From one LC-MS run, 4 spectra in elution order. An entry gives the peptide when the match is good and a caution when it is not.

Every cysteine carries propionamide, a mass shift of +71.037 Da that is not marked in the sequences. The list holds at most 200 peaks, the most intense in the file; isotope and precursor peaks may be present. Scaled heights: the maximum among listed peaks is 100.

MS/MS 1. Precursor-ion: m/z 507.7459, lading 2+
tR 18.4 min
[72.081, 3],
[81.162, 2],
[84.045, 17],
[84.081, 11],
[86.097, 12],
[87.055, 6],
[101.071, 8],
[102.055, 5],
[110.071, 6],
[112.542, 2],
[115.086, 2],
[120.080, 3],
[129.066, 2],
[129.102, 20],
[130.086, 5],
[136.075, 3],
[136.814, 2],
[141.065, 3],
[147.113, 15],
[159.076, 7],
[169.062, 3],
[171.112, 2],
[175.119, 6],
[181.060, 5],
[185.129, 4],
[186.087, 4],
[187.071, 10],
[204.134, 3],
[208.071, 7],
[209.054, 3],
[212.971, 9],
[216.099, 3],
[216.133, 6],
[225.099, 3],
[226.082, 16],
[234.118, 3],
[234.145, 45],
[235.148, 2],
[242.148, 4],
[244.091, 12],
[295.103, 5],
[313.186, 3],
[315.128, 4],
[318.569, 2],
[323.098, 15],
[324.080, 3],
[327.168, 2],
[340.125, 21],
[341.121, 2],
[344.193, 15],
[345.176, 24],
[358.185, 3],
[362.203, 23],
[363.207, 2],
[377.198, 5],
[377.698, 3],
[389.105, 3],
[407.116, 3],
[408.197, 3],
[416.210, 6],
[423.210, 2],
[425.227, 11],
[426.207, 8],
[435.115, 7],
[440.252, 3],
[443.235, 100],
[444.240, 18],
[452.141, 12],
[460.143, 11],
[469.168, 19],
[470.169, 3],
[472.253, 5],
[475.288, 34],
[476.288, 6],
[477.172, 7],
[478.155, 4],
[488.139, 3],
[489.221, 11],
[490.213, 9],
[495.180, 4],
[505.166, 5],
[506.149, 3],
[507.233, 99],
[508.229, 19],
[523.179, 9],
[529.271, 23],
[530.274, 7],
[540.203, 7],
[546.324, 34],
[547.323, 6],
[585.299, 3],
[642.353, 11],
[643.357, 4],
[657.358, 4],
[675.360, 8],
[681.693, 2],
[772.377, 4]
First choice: unidentified
Measured neutral mass: 1013.477 Da

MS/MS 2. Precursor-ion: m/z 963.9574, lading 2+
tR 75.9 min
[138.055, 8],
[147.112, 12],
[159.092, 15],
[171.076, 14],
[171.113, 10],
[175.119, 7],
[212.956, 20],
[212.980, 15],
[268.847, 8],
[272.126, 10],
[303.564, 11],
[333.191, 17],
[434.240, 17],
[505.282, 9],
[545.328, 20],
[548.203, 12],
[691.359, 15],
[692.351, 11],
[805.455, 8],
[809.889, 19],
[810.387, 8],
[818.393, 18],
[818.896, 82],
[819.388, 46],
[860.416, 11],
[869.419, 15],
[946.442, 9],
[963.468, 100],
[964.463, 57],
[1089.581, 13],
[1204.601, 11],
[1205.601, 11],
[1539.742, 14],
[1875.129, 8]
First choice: not identified
Measured neutral mass: 1925.900 Da

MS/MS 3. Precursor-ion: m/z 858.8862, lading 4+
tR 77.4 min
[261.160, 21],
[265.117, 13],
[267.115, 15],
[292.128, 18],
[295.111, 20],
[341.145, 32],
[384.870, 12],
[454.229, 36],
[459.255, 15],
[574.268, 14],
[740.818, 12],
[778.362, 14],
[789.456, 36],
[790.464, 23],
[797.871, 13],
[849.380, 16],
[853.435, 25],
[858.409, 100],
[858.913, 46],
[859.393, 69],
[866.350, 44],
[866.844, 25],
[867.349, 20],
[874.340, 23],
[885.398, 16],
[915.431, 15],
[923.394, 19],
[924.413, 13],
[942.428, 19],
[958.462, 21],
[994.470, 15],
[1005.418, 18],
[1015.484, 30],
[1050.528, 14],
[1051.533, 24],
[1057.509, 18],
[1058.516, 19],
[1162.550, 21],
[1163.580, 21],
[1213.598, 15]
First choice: unassigned
Measured neutral mass: 3431.516 Da

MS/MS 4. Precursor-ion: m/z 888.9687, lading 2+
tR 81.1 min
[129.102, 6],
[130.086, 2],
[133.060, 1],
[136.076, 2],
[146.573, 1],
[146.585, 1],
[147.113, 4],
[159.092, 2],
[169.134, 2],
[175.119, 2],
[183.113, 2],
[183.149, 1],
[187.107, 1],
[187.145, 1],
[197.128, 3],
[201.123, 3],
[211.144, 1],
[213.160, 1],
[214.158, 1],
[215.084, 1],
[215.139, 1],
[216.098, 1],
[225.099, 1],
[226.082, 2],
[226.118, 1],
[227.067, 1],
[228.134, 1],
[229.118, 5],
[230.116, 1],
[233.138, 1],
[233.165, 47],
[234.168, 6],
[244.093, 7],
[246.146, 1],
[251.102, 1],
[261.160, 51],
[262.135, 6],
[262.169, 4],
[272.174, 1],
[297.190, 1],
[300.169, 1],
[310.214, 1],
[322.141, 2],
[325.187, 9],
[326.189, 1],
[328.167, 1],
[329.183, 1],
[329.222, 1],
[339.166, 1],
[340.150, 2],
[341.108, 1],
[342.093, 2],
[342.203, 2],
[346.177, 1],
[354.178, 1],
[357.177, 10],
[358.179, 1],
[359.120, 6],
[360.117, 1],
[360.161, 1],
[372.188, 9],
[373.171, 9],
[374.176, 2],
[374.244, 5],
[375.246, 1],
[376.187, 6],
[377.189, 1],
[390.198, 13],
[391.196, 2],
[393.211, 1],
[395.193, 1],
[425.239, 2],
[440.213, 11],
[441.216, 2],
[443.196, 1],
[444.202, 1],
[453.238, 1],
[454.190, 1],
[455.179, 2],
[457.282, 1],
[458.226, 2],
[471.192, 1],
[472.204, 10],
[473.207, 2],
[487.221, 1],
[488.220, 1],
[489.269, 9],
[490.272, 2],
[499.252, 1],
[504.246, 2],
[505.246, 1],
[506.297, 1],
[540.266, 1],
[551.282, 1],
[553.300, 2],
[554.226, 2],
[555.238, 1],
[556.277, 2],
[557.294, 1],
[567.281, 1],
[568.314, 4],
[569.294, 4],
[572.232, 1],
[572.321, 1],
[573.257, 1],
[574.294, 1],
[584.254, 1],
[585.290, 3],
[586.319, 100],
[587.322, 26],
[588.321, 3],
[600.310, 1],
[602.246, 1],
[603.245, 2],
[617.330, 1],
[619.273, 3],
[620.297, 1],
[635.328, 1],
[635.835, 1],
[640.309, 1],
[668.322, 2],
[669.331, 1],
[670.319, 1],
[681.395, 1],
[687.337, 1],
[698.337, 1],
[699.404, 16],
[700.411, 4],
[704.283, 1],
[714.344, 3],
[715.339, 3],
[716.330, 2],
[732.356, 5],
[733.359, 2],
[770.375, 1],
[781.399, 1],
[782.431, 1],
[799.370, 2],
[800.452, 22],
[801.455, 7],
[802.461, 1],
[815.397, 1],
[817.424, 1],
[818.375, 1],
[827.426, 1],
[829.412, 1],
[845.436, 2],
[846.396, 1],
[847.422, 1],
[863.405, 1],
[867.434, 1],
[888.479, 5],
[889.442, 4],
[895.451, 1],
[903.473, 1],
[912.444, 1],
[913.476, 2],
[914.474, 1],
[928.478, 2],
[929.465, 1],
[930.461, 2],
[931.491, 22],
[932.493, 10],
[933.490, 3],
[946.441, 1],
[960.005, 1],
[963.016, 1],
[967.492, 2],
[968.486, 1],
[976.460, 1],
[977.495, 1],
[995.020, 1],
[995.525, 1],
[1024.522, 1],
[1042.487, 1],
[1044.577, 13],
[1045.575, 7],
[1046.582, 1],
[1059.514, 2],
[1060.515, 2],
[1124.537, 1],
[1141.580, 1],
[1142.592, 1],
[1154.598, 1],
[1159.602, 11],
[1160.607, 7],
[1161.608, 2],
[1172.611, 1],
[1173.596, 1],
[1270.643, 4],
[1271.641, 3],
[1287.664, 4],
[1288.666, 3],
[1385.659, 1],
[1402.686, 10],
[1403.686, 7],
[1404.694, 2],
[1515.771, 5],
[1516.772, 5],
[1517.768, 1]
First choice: unidentified
Measured neutral mass: 1775.923 Da
Some peaks fit a peptide that may have been co-isolated: LFLDQDLMTLPVQDK, 2+, precursor 888.47. Ions: 147.113 y1; 261.160 b2; 374.244 b3; 390.198 y3; 489.269 b4; 586.319 y5; 617.330 b5; 699.404 y6; 732.356 b6; 800.452 y7; 845.436 b7; 931.491 y8; 1044.577 y9; 1159.602 y10; 1287.664 b11; 1402.686 y12; 1515.771 y13

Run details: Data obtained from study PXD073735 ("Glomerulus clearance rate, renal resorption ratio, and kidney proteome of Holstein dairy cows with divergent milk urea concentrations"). Organism of origin: Bos taurus. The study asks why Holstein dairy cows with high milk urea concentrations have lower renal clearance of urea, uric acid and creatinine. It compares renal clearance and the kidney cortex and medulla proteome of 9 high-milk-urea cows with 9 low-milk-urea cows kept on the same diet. Sample details: strain: German Holstein; material: kidney cortex and medulla; medium: total mixed ration, 15% crude protein. Proteins were cut into peptides with trypsin. MS/MS acquired on Q Exactive HF.